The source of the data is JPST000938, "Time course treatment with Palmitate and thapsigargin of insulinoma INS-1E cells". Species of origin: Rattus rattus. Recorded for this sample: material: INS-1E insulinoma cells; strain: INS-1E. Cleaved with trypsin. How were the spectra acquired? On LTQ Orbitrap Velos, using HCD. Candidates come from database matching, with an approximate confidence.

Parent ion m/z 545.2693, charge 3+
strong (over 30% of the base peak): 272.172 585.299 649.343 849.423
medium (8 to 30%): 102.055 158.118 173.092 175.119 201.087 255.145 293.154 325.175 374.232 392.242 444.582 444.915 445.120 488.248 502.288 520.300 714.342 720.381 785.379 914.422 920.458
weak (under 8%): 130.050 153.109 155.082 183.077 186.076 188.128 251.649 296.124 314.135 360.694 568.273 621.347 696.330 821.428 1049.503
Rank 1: (+304.21)-SQEAEAEPSEPR, firm
Modifications: an iTRAQ 8-plex tag on the N-terminus
Molecular formula: C60[13C]7H108N19[15N]O27
Monoisotopic mass: 1632.7898 Da
Precursor mass error: -2.3 ppm
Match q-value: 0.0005
Observed mass: 1632.786 Da
Residues whose order the peaks leave open: S9-E10
Explained peaks: 102.055: immonium E | 173.092: internal EA-CO | 175.119: y1 | 183.077: internal EA-H2O | 201.087: internal EA | 255.145: y2-NH3 | 272.172: y2 | 293.154: y5^2+ | 296.124: internal EPS-H2O | 314.135: internal EPS | 392.242: b1 | 488.248: y4 | 502.288: b2-H2O | 520.300: b2 | 568.273: y5-NH3 | 585.299: y5 | 621.347: a3 | 649.343: b3 | 696.330: y6-H2O | 714.342: y6 | 720.381: b4 | 785.379: y7 | 821.428: a5 | 849.423: b5 | 914.422: y8 | 920.458: b6 | 1049.503: b7